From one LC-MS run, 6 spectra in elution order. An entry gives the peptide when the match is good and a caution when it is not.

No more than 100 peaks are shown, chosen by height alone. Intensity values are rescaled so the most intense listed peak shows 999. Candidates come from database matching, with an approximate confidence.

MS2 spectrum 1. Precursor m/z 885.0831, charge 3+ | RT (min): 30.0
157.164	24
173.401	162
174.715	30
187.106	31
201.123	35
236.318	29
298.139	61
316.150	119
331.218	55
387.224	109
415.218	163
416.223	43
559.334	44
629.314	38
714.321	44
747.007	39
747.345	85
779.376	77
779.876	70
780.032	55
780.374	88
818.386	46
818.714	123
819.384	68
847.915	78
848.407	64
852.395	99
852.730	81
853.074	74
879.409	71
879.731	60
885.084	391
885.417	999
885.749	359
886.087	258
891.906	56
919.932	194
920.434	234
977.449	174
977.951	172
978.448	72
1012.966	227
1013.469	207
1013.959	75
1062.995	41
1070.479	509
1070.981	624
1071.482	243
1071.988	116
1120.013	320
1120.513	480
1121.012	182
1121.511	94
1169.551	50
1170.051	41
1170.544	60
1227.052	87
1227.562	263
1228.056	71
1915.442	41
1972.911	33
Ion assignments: [(885.417, "prec+++ isotope"), (1070.981, "y19++ isotope"), (1070.479, "y19++"), (1120.513, "y20++ isotope"), (885.084, "prec+++"), (885.749, "prec+++ 2nd isotope"), (1120.013, "y20++"), (886.087, "prec+++ 3rd isotope"), (1071.482, "y19++ 2nd isotope"), (920.434, "y16++ isotope"), (1012.966, "y18++"), (1013.469, "y18++ isotope"), (919.932, "y16++"), (1121.012, "y20++ 2nd isotope"), (977.449, "y17++"), (977.951, "y17++ isotope"), (415.218, "b4"), (316.150, "b3"), (1071.988, "y19++ 3rd isotope"), (387.224, "a4"), (1121.511, "y20++ 3rd isotope"), (780.374, "y21+++ isotope"), (1227.052, "y22++"), (847.915, "y14++"), (779.376, "y13++"), (978.448, "y17++ 2nd isotope"), (879.409, "prec-NH3+++"), (779.876, "y13++ isotope"), (298.139, "b3-H2O"), (1170.544, "y21++ 2nd isotope"), (780.032, "y21+++"), (331.218, "y2"), (1169.551, "y21++"), (559.334, "y4"), (416.223, "b4 isotope"), (1170.051, "y21++ isotope"), (629.314, "b6"), (201.123, "b2")]
First choice: VTDVVDADGSHPDLTQEEADLDRR
Posterior probability: 90%
Other contenders: -

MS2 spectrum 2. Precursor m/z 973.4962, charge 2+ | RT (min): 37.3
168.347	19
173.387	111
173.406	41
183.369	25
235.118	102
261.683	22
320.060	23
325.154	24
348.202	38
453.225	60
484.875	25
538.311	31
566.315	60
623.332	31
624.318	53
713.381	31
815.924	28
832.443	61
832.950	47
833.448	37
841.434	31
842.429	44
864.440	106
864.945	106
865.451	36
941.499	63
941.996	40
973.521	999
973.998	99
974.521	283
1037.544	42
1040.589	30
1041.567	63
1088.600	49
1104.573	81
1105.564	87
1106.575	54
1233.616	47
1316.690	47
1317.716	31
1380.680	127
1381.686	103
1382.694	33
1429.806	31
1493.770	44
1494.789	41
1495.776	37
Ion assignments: [(1380.680, "y12"), (864.945, "y15++ isotope"), (864.440, "y15++"), (1381.686, "y12 isotope"), (1104.573, "y10"), (941.499, "prec-CH4SO++"), (832.443, "y15-CH4SO++"), (566.315, "b5"), (453.225, "b4"), (624.318, "PHIFQ(+0.98) internal"), (832.950, "y15-CH4SO++ isotope"), (1316.690, "y12-CH4SO"), (1233.616, "y11"), (842.429, "b7"), (1493.770, "y13"), (941.996, "prec-CH4SO++ isotope"), (348.202, "PHI internal"), (833.448, "y15-CH4SO++ 2nd isotope"), (865.451, "y15++ 2nd isotope"), (1382.694, "y12 2nd isotope"), (538.311, "a5"), (713.381, "b6"), (815.924, "y14++")]
First choice: AFPHIFQ(+0.98)PLSAM(+15.99)NSQIK
Posterior probability: 50%
Other contenders: AFPHIFQPLSAM(+15.99)NSQ(+0.98)IK (confidence 20%); AFPHIFQPLSAM(+15.99)N(+0.98)SQIK (confidence 15%)
Localization is not certain.

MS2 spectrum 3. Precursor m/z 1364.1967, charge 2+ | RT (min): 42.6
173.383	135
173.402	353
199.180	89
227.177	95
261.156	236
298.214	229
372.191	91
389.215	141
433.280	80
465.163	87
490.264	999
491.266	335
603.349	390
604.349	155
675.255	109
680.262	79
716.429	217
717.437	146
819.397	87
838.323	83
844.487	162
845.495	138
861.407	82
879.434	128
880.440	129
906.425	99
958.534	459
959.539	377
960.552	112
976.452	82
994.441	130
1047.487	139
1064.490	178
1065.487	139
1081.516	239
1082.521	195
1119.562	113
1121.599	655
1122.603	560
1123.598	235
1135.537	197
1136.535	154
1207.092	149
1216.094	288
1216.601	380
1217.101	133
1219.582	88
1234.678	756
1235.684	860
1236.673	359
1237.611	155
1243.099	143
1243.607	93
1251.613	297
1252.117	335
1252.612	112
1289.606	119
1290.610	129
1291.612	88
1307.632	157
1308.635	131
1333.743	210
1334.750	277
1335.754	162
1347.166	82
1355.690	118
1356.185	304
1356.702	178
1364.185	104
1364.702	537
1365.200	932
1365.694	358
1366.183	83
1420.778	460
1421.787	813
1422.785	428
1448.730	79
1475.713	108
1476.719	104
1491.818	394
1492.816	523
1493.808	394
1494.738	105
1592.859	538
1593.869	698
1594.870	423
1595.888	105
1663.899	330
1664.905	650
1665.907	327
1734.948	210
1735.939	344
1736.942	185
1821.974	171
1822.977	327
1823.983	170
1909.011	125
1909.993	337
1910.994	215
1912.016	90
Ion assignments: [(490.264, "y4"), (1235.684, "y10 isotope"), (1234.678, "y10"), (1593.869, "y14 isotope"), (1121.599, "y9"), (1664.905, "y15 isotope"), (1122.603, "y9 isotope"), (1592.859, "y14"), (1492.816, "y13 isotope"), (1420.778, "y12"), (958.534, "y8"), (1594.870, "y14 2nd isotope"), (1491.818, "y13"), (1493.808, "y13 2nd isotope"), (603.349, "y5"), (959.539, "y8 isotope"), (1735.939, "y16 isotope"), (491.266, "y4 isotope"), (1663.899, "y15"), (1665.907, "y15 2nd isotope"), (1822.977, "y17 isotope"), (1356.185, "prec-NH3++ isotope"), (1334.750, "y11 isotope"), (261.156, "y2"), (1123.598, "y9 2nd isotope"), (298.214, "b3"), (716.429, "y6"), (1734.948, "y16"), (1333.743, "y11"), (1135.537, "b11"), (1736.942, "y16 2nd isotope"), (1064.490, "b10"), (1821.974, "y17"), (1823.983, "y17 2nd isotope"), (844.487, "y7"), (1335.754, "y11 2nd isotope"), (1307.632, "b13"), (604.349, "y5 isotope"), (1136.535, "b11 isotope"), (1207.092, "y22-NH3++"), (717.437, "y6 isotope"), (389.215, "y3"), (1065.487, "b10 isotope"), (845.495, "y7 isotope"), (1308.635, "b13 isotope"), (1290.610, "b13-NH3"), (1909.011, "y18"), (1289.606, "b13-H2O"), (1355.690, "prec-NH3++"), (1475.713, "b15-H2O"), (1476.719, "b15-H2O isotope"), (906.425, "b8"), (227.177, "b2"), (372.191, "y3-NH3"), (199.180, "a2"), (1291.612, "b13-NH3 isotope"), (819.397, "b7"), (465.163, "AYN(+0.98)D internal")]
First choice: LIAYN(+0.98)DQSSAATASVLYNQLITQNK
Posterior probability: 50%
Other contenders: LIAYNDQ(+0.98)SSAATASVLYNQLITQNK (confidence 45%)
Localization is not certain.

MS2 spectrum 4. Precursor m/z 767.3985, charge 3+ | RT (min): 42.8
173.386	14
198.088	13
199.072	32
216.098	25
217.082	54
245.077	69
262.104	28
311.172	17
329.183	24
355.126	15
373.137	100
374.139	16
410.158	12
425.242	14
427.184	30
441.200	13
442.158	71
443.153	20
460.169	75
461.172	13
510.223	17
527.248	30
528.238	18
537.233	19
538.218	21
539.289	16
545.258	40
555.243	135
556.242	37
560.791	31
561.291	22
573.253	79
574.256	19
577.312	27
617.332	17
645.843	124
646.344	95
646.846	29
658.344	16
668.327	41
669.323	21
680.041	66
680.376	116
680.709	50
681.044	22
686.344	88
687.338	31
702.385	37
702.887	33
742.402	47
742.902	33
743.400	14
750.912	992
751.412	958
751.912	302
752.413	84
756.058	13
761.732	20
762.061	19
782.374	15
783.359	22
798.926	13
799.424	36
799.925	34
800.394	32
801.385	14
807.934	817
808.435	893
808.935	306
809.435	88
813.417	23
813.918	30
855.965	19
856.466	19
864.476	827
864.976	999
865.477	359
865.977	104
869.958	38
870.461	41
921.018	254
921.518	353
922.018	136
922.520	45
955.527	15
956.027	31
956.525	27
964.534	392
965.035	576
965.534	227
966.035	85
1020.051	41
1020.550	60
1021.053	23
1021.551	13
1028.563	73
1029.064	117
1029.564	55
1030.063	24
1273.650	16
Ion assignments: [(864.976, "y15++ isotope"), (750.912, "y13++"), (751.412, "y13++ isotope"), (808.435, "y14++ isotope"), (864.476, "y15++"), (807.934, "y14++"), (965.035, "y17++ isotope"), (964.534, "y17++"), (865.477, "y15++ 2nd isotope"), (921.518, "y16++ isotope"), (808.935, "y14++ 2nd isotope"), (751.912, "y13++ 2nd isotope"), (921.018, "y16++"), (965.534, "y17++ 2nd isotope"), (922.018, "y16++ 2nd isotope"), (555.243, "b5-H2O"), (645.843, "y11++"), (1029.064, "y18++ isotope"), (865.977, "y15++ 3rd isotope"), (373.137, "b3"), (646.344, "y11++ isotope"), (686.344, "b6"), (809.435, "y14++ 3rd isotope"), (966.035, "y17++ 3rd isotope"), (752.413, "y13++ 3rd isotope"), (573.253, "b5"), (460.169, "b4"), (1028.563, "y18++"), (442.158, "b4-H2O"), (245.077, "b2"), (1020.550, "y18-NH3++ isotope"), (1029.564, "y18++ 2nd isotope"), (217.082, "a2"), (742.402, "y13-NH3++"), (922.520, "y16++ 3rd isotope"), (1020.051, "y18-NH3++"), (668.327, "b6-H2O"), (545.258, "a5"), (556.242, "b5-H2O isotope"), (702.385, "y12++"), (799.424, "y14-NH3++"), (799.925, "y14-NH3++ isotope"), (702.887, "y12++ isotope"), (742.902, "y13-NH3++ isotope"), (560.791, "y9++"), (956.027, "y17-NH3++"), (646.846, "y11++ 2nd isotope"), (956.525, "y17-NH3++ isotope"), (577.312, "y5"), (216.098, "QS internal"), (329.183, "QSL internal"), (1030.063, "y18++ 3rd isotope"), (1021.053, "y18-NH3++ 2nd isotope"), (783.359, "b7-NH3"), (561.291, "y9++ isotope"), (761.732, "prec-NH3+++"), (856.466, "y15-NH3++ isotope"), (762.061, "prec-NH3+++ isotope"), (855.965, "y15-NH3++"), (574.256, "b5 isotope"), (311.172, "QSL-H2O internal"), (617.332, "y10++"), (1273.650, "y11-NH3"), (374.139, "b3 isotope"), (658.344, "a6"), (955.527, "y17-H2O++"), (355.126, "b3-H2O"), (782.374, "b7-H2O"), (743.400, "y13-NH3++ 2nd isotope"), (461.172, "b4 isotope"), (1021.551, "y18-NH3++ 3rd isotope"), (198.088, "QS-H2O internal"), (798.926, "y14-H2O++")]
First choice: N(+0.98)EQSLLNPIGINC(+57.02)IRPFGTR
Posterior probability: 95%
Other contenders: -

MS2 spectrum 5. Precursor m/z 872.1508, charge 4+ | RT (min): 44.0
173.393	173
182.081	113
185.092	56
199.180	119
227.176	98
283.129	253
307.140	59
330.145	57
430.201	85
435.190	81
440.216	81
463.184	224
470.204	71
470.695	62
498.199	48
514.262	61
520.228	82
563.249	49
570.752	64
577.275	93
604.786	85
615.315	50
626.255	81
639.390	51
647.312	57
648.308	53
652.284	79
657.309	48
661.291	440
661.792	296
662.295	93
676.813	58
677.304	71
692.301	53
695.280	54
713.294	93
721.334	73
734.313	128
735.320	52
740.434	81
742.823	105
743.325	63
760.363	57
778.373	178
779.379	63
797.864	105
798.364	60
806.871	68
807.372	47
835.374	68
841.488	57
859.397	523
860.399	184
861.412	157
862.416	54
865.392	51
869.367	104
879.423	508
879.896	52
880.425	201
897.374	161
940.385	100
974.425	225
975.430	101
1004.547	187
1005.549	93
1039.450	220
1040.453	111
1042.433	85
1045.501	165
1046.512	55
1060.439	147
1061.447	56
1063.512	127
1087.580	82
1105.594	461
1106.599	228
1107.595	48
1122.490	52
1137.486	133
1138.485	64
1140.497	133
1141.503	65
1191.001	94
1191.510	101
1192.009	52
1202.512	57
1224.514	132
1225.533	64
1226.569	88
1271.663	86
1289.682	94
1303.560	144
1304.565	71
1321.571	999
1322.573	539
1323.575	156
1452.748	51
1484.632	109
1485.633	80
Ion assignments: [(1321.571, "y12"), (1322.573, "y12 isotope"), (859.397, "y8"), (1105.594, "b10"), (661.291, "y12++"), (661.792, "y12++ isotope"), (283.129, "y2"), (1106.599, "b10 isotope"), (974.425, "y9"), (463.184, "PSYD internal"), (1004.547, "b9"), (860.399, "y8 isotope"), (1323.575, "y12 2nd isotope"), (1303.560, "y12-H2O"), (1137.486, "y10"), (1224.514, "y11"), (734.313, "y13-NH3++"), (199.180, "a2"), (182.081, "y1"), (1484.632, "y13"), (742.823, "y13++"), (975.430, "y9 isotope"), (1191.510, "y23++ isotope"), (227.176, "b2"), (1191.001, "y23++"), (1289.682, "b12"), (662.295, "y12++ 2nd isotope"), (1005.549, "b9 isotope"), (577.275, "PN(+0.98)GHAV internal"), (1271.663, "b12-H2O"), (430.201, "y8++"), (1087.580, "b10-H2O"), (740.434, "b7"), (435.190, "PSYS internal"), (1485.633, "y13 isotope"), (652.284, "y12-H2O++"), (1304.565, "y12-H2O isotope"), (1138.485, "y10 isotope"), (743.325, "y13++ isotope"), (647.312, "y6"), (841.488, "b8"), (185.092, "PS internal"), (1192.009, "y23++ 2nd isotope"), (1452.748, "b13"), (639.390, "b6"), (615.315, "PPFATT internal"), (563.249, "PSYSGA internal"), (1107.595, "b10 2nd isotope")]
First choice: LLPPFATTYTPSYSGAGGGYYPSYDPN(+0.98)GHAVTY
Posterior probability: 95%
Other contenders: -

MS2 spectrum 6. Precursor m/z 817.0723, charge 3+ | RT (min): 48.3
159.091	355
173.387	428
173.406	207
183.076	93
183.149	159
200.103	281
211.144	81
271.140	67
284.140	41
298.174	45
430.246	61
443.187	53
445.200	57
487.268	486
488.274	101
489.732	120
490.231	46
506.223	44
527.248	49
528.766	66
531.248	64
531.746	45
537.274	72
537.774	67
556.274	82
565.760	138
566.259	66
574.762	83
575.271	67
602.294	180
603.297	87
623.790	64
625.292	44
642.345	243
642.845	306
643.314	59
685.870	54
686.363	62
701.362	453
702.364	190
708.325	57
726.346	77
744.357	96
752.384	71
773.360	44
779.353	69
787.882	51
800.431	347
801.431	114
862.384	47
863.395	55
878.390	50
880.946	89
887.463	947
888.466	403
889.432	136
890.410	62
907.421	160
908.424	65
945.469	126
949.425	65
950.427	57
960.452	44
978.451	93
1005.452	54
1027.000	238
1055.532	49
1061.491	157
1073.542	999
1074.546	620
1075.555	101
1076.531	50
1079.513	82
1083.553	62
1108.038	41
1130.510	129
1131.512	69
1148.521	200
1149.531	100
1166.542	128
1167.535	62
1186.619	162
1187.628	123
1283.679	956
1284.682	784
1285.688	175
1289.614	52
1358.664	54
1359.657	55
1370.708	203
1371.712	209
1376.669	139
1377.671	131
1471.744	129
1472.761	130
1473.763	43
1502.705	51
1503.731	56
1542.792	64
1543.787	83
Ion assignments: [(1073.542, "y9"), (1283.679, "y11"), (887.463, "y8"), (1284.682, "y11 isotope"), (1074.546, "y9 isotope"), (487.268, "y4"), (701.362, "y6"), (888.466, "y8 isotope"), (159.091, "W immonium"), (800.431, "y7"), (642.845, "y11++ isotope"), (200.103, "b2"), (642.345, "y11++"), (1371.712, "y12 isotope"), (1370.708, "y12"), (1148.521, "b12-H2O"), (702.364, "y6 isotope"), (602.294, "y5"), (1285.688, "y11 2nd isotope"), (1186.619, "y10"), (907.421, "b9"), (183.149, "PI-CO internal"), (1061.491, "b11-H2O"), (1376.669, "b14"), (1377.671, "b14 isotope"), (1471.744, "y13"), (1166.542, "b12"), (1187.628, "y10 isotope"), (801.431, "y7 isotope"), (488.274, "y4 isotope"), (1075.555, "y9 2nd isotope"), (1149.531, "b12-H2O isotope"), (744.357, "b8"), (978.451, "b10"), (183.076, "b2-NH3"), (603.297, "y5 isotope"), (1543.787, "y14 isotope"), (1079.513, "b11"), (556.274, "b6"), (211.144, "PI internal"), (726.346, "b8-H2O"), (537.274, "y9++"), (537.774, "y9++ isotope"), (271.140, "b3"), (528.766, "y9-NH3++"), (908.424, "b9 isotope"), (1542.792, "y14"), (1167.535, "b12 isotope"), (430.246, "y3"), (643.314, "b7"), (1359.657, "b14-NH3"), (1358.664, "b14-H2O"), (685.870, "y12++"), (443.187, "b5"), (1055.532, "y9-H2O"), (298.174, "SPI internal"), (960.452, "b10-H2O"), (625.292, "b7-H2O"), (284.140, "PW internal")]
First choice: AQAGDLSTYATSPIWSVVDGPWK
Posterior probability: 99%
Other contenders: -

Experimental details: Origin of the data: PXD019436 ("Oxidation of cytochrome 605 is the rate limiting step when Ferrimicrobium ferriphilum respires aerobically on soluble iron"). Origin (species): Ferrimicrobium acidiphilum DSM 19497. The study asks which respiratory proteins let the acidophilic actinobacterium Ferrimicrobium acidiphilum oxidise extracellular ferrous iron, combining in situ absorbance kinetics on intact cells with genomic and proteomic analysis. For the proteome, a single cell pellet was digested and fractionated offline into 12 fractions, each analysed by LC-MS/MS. Recorded for this sample: run type: fraction series; strain: DSM 19497; material: cells; fraction: basic reverse phase fraction 03. The proteins underwent trypsin digestion. The instrument in this experiment was Orbitrap Fusion; ions were fragmented by HCD.